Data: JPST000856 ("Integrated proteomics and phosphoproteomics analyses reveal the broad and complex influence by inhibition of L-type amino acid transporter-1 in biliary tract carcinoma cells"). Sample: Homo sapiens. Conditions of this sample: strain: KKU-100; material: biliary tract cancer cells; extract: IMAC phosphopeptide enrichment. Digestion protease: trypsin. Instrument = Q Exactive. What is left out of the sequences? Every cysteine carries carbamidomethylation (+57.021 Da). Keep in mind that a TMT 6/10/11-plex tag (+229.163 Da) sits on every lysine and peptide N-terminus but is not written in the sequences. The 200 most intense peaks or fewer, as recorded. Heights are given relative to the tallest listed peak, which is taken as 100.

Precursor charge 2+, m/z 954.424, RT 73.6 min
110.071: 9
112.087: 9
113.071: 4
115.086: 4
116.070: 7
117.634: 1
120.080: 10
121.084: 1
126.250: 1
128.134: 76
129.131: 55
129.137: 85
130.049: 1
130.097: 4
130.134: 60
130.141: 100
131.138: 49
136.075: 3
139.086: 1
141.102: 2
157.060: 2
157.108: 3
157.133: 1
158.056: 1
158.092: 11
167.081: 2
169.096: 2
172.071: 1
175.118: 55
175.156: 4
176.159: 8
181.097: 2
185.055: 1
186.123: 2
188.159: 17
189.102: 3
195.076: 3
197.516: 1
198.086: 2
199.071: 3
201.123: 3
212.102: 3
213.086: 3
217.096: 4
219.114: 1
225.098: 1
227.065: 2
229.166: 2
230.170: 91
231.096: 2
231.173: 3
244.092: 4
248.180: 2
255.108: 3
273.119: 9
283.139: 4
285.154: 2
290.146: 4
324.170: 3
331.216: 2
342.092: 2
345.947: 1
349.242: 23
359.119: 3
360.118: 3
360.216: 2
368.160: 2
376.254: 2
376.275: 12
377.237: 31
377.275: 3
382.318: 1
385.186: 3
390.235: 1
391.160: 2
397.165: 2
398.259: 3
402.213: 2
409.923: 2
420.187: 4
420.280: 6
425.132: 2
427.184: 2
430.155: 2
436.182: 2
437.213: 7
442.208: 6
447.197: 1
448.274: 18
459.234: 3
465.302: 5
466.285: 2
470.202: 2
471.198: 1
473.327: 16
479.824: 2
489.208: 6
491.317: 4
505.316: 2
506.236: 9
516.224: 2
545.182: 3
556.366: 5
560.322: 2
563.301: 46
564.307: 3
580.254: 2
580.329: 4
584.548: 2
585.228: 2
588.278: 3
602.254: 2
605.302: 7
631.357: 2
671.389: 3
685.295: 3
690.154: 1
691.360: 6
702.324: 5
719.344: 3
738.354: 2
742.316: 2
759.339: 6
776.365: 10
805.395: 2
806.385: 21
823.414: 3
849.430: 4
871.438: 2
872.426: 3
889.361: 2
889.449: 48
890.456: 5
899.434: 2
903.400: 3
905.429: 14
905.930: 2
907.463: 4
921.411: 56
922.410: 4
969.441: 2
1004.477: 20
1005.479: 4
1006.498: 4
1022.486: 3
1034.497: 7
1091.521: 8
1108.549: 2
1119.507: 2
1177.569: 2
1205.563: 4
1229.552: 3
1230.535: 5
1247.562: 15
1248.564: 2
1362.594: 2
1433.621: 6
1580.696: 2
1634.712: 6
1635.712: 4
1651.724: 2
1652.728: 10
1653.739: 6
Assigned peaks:
  175.118 y1 +R
  290.146 y2 +D
  437.213 y3 +F
  377.237 b1 +F
  448.274 b2 +A
  563.301 b3 +D
  691.360 b4 +Q
  806.385 b5 +D
  921.411 b6 +D
  1034.497 b7 +I
  1091.521 b8 +G
  1205.563 b9 +N
  157.108 y1-H2O
  158.092 y1-NH3
  273.119 y2-NH3
  420.187 y3-NH3
  506.236 y4-H3PO4
  605.302 y5-H3PO4
  719.344 y6-H3PO4
  776.365 y7-H3PO4
  889.449 y8-H3PO4
  1004.477 y9-H3PO4
  1119.507 y10-H3PO4
  1247.562 y11-H3PO4
  1362.594 y12-H3PO4
  1433.621 y13-H3PO4
  903.400 b6-H2O
  349.242 a1
  420.280 a2
  1006.498 a7
  1177.569 a9
  905.429 p-H3PO4++
  172.071 int GN
  244.092 int DQ
  285.154 int IGN
  359.119 int DQD
  430.155 int ADQD
  112.087 Imm-R-NH3
  120.080 Imm-F
  230.170 whole tag
  128.134 tag reporter
  129.131 tag reporter
  129.137 tag reporter
  130.134 tag reporter
  130.141 tag reporter
  131.138 tag reporter
  121.084 Imm-F M+1
  231.173 whole tag M+1
  564.307 b3 M+1
  890.456 y8-H3PO4 M+1
  905.930 p-H3PO4++ M+1
  922.410 b6 M+1
  1005.479 y9-H3PO4 M+1
  1248.564 y11-H3PO4 M+1
Possible peptides:
  FADQDDIGNVS[+79.9663]FDR: almost certain
Modified residues: phosphorylation on S11
Cleavages seen: 12 of 13
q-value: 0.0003
Species: Homo sapiens